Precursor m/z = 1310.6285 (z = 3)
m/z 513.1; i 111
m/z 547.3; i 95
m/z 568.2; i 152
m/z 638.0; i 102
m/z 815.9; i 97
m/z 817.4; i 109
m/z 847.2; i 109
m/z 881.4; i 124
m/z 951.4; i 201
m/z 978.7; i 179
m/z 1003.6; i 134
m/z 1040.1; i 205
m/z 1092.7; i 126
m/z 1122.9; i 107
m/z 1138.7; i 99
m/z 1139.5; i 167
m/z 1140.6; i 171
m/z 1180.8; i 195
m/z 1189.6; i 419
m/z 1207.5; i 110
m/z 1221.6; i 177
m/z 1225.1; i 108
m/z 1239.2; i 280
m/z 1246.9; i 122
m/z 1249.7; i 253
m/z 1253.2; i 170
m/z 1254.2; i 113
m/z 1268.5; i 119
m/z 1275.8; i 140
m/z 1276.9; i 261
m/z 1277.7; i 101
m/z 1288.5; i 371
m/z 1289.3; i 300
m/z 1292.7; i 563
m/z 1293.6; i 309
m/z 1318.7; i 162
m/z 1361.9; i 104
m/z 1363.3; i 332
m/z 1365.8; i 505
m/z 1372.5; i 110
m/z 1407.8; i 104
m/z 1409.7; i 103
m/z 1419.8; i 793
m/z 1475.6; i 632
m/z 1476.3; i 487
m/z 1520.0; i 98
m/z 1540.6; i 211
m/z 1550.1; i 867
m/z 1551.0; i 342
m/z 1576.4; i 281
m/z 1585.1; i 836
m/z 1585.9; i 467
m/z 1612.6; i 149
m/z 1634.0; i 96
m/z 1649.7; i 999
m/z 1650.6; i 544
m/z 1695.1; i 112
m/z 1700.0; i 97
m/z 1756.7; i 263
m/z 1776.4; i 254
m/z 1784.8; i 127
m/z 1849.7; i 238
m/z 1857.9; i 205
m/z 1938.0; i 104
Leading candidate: DVFGDVEAFLDSEEVSDLIGSELELAFADSPSDVGKK
Assignment confidence: highly likely
Molecular formula: C173H265N39O65
Calculated mass: 3928.8630 Da
Intensity explained: 28%
Backbone bonds with an ion: 10 of 36
Source protein: Vitamin B12-dependent ribonucleotide reductase (FQA18_12515, A0A6C0UV58)
Order not fixed by the main ion series: D1-F3, D5-E7, A8-F9, L10-D11, S12-E14, S16-L25, A26-F27, A28-D29, S30-K37
Labelled peaks: 817.4 -> y8+ | 1003.6 -> y10+ | 1221.6 -> y12+ | 1139.5 -> y22++ | 1189.6 -> y23++ | 1361.9 -> y26++ | 1475.6 -> y28++ | 1585.1 -> y30++ | 1756.7 -> y33++ | 1784.8 -> y34++ | 1277.7 -> b12-H2O+ | 1225.1 -> b23-H2O++ | 1649.7 -> y31++ or b31++ | 1849.7 -> y18+ or y35-H2O++

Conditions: The material is from Haloferax volcanii. Experimental condition: strain: H66; genotype: wild type; material: cells; extract: cytosolic fraction; medium: Hv-Ca medium with uracil; time: exponential phase (OD650 0.6-0.74). Digestion enzyme: trypsin. MS/MS on LTQ Orbitrap Velos, fragmentation by CID. MS2 resolution: low (0.5 m/z tolerance).